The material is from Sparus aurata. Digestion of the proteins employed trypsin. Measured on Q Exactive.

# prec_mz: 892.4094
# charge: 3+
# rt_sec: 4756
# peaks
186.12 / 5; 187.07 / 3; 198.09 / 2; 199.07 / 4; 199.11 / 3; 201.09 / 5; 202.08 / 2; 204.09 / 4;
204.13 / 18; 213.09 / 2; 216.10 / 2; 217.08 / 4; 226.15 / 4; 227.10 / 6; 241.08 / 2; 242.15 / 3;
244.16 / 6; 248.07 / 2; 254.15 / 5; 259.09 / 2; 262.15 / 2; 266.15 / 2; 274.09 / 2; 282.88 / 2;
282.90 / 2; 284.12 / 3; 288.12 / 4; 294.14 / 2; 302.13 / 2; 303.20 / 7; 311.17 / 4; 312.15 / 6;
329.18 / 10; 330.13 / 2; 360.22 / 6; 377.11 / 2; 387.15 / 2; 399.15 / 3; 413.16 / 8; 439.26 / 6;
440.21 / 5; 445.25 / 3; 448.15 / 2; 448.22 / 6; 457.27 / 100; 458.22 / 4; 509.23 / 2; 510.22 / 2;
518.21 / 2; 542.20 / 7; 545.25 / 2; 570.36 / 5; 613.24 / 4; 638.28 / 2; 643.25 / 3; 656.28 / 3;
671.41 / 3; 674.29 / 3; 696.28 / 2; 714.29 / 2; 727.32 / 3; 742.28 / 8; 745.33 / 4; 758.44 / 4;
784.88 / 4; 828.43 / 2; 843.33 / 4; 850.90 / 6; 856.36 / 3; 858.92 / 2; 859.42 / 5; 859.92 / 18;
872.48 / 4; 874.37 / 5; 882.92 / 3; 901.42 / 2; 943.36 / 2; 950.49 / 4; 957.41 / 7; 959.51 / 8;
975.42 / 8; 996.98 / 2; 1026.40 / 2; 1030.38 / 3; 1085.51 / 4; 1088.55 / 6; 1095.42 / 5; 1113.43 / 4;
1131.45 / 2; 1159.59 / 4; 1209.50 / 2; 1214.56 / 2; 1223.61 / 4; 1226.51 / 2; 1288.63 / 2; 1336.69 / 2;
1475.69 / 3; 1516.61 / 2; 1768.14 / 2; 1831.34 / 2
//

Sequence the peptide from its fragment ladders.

Precursor record: m/z 892.4094 | charge 3+ | neutral mass 2674.206 Da.

The y ions, taken from the C-terminus, build up from water plus a proton (19.018):
y2 204.13: +185.11 = a gap, perhaps G + K
y3 303.20: +99.07 = V
y4 360.22: +57.02 = G
y5 457.27: +97.05 = P
y6 570.36: +113.09 = L/I
y7 671.41: +101.05 = T
y8 758.44: +87.03 = S
y9 872.48: +114.04 = N
y10 959.51: +87.03 = S
y11 1088.55: +129.04 = E
y12 1159.59: +71.04 = A
y13 1288.63: +129.04 = E
Spacing between the final y ion and MH+: 1386.58 = a gap (residues unknown)

b ladder as read from the N-terminus, with a proton (1.007) as the base:
b2 217.08: +216.07 = a gap, perhaps D + T, or E + S
b4 458.22: +241.14 = a gap, perhaps L/I + Q
b5 545.25: +87.03 = S
b6 674.29: +129.04 = E
b7 745.33: +71.04 = A
b8 874.37: +129.04 = E
b9 975.42: +101.05 = T
b? 1516.61: +541.19 = a gap (residues unknown)

The complement of y 1288.63 lies 412.17 from b 975.42: a gap (residues unknown)

These steps get as far as <216.07><241.14>SEAET<412.17>EAESNSTLPGV<185.11>, leaving the gaps open. Leu and Ile weigh the same, so both are written L.

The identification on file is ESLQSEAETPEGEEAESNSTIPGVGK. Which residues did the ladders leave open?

216.07 = ES (calculated 216.075)
241.14 = LQ (calculated 241.143)
412.17 = PEGE (calculated 412.159)
185.11 = GK (calculated 185.116)
The peptide's calculated mass is 2674.209 Da.

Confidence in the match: 0.99
Ions assigned: 186.12 = y2-H2O | 187.07 = internal EG | 198.09 = internal QS-H2O | 199.07 = b2-H2O | 199.11 = internal TP | 201.09 = internal EA | 202.08 = internal SN | 204.13 = y2 | 216.10 = internal QS | 217.08 = b2 | 227.10 = internal PE | 241.08 = internal EE-H2O | 242.15 = internal LQ | 254.15 = internal PGV | 259.09 = internal EE | 284.12 = internal PEG | 288.12 = internal SEA | 302.13 = internal AET | 303.20 = y3 | 311.17 = internal PGVG | 312.15 = b3-H2O | 329.18 = internal SLQ | 330.13 = internal EAE | 360.22 = y4 | 387.15 = internal GEEA | 413.16 = internal PEGE | 440.21 = b4-H2O | 457.27 = y5 | 458.22 = b4 | 542.20 = internal PEGEE | 545.25 = b5 | 570.36 = y6 | 613.24 = internal PEGEEA | 656.28 = b6-H2O | 671.41 = y7 | 674.29 = b6 | 727.32 = b7-H2O | 745.33 = b7 | 758.44 = y8 | 850.90 = y17++ | 856.36 = b8-H2O | 872.48 = y9 | 874.37 = b8 | 901.42 = y18++ | 957.41 = b9-H2O | 959.51 = y10 | 975.42 = b9 | 1088.55 = y11 | 1159.59 = y12 | 1288.63 = y13 | 1516.61 = b14
Probable second peptide in the scan: SC(cam)EALSSVLSSQSSSVR (2+, m/z 892.43): 248.07 = b2 | 377.11 = b3 | 448.15 = b4 | 950.49 = y9 | 1223.61 = y12 | 1336.69 = y13